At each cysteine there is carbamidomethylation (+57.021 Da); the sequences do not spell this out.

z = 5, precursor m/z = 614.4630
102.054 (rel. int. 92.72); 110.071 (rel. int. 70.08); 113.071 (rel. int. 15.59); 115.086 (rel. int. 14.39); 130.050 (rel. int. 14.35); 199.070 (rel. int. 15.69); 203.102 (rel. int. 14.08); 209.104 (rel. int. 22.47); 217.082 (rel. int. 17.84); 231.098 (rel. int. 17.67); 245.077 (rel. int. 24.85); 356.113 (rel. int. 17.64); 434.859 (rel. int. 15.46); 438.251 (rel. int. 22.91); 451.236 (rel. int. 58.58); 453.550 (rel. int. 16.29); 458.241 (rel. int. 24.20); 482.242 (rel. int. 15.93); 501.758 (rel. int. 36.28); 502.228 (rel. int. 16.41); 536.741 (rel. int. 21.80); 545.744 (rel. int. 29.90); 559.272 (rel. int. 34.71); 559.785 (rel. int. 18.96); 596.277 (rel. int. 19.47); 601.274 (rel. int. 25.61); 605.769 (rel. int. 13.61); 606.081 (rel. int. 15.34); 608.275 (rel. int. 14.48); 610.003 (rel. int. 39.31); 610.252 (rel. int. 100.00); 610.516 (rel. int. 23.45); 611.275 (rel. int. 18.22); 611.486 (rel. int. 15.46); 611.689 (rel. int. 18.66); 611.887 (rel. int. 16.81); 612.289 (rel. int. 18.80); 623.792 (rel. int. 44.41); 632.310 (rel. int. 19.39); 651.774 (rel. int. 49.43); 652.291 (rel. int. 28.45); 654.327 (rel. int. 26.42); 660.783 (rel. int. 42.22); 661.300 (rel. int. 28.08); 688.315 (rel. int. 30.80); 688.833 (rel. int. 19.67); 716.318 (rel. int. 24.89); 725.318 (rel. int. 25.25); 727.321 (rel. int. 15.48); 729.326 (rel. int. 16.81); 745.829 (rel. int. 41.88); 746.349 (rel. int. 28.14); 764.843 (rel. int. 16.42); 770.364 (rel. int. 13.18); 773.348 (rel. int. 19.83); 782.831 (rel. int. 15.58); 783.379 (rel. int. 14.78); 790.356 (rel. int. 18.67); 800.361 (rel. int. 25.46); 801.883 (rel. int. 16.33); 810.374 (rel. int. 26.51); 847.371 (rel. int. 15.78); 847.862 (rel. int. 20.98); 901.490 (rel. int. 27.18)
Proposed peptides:
1) GHRHQEEESETEEDEEDTPGHKSGYR (90%)
Bonds covered: 11 of 25
Organism: Homo sapiens
Assigned peaks: b10++ at 610.252; Imm-E at 102.054; Imm-H at 110.071; y8++ at 451.236; b11-H2O++ at 651.774; y11++ at 623.792; b11++ at 660.783; y13++ at 745.829; y9++ at 501.758; y10++ at 559.272; y12++ at 688.315; b9++ at 545.744; b9-H2O++ at 536.741; b8++ at 502.228; y4 at 482.242

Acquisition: The sample under study is from Homo sapiens. Digestion of the proteins employed trypsin. Fragmentation: HCD.